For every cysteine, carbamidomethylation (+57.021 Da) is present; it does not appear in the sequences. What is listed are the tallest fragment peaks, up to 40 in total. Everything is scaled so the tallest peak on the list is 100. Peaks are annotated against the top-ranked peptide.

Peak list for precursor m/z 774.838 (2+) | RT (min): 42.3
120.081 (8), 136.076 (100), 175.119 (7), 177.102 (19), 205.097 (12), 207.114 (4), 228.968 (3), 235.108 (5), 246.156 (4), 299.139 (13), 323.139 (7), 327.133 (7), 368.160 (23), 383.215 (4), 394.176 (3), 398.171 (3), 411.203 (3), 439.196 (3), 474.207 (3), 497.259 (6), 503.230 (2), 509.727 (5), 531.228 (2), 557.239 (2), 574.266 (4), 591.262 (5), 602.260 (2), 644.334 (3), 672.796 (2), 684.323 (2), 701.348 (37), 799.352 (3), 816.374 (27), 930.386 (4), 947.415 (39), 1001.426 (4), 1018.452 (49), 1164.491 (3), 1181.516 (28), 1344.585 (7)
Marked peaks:
120.08 Imm-F
136.08 Imm-Y
175.12 y1
177.10 a2
205.10 b2
207.11 internal-YA-CO
235.11 internal-YA
246.16 y2
299.14 internal-YY-CO
327.13 internal-YY
368.16 b3
383.22 y3
398.17 internal-YYA
474.21 y8²⁺
497.26 y4
503.23 a4
509.73 y9²⁺
531.23 b4
574.27 a5
591.26 y10²⁺
602.26 b5
672.80 y11²⁺
684.32 y6-NH3
701.35 y6
799.35 y7-NH3
816.37 y7
930.39 y8-NH3
947.42 y8
1001.43 y9-NH3
1018.45 y9
1164.49 y10-NH3
1181.52 y10
1344.59 y11
Candidates:
* GFYYAMDGFNHAR (confident, 99%)
Molecular formula: C71H93N19O19S
Calculated monoisotopic mass: 1547.6616 Da
Backbone bonds with an ion: 10 of 12
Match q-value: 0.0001

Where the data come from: Conditions of this sample: organism: Metallosphaera javensis; material: whole cells; treatment: none (host monoculture). Protease for the digest: trypsin. Spectra were acquired by HCD fragmentation; the instrument was Orbitrap Exploris 480.